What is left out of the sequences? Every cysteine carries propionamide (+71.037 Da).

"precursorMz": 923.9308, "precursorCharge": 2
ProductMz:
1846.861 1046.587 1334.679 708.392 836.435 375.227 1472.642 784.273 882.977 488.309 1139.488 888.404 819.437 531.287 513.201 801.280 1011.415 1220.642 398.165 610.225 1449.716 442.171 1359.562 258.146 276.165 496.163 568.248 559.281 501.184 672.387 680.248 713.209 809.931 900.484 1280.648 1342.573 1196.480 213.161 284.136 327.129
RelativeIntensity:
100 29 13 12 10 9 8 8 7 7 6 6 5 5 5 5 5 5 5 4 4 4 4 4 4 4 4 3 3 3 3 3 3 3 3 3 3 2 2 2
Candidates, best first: {"APDNDGGCPIQGYIVEK": "99%"}
Modified residues: only the fixed ones; Calculated mass: 1845.8567 Da; Mass error: -5.2 ppm; Cleavages seen: 10 of 16; From protein: Titin (A0A8P4FY84); Organism: Dicentrarchus labrax; Order not shown by the fragments: P2-N4, P9-I10, V15-K17
Assignments:
m/z 1846.861: p
m/z 1046.587: y9
m/z 1334.679: y12
m/z 708.392: y6
m/z 836.435: y7
m/z 375.227: y3
m/z 1472.642: b14
m/z 488.309: y4
m/z 1139.488: b11
m/z 888.404: y16++
m/z 819.437: y7-NH3
m/z 513.201: b5
m/z 801.280: b8
m/z 1011.415: b10
m/z 1220.642: y10
m/z 398.165: b4
m/z 1449.716: y13
m/z 1359.562: b13
m/z 258.146: y2-H2O
m/z 496.163: b5-NH3
m/z 1196.480: b12
m/z 213.161: int(IV)
m/z 327.129: int(PDN)

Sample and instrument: Sample: Dicentrarchus labrax. Recorded for this sample: run type: pooled QC. Digested with trypsin. Acquisition was done on TripleTOF 5600.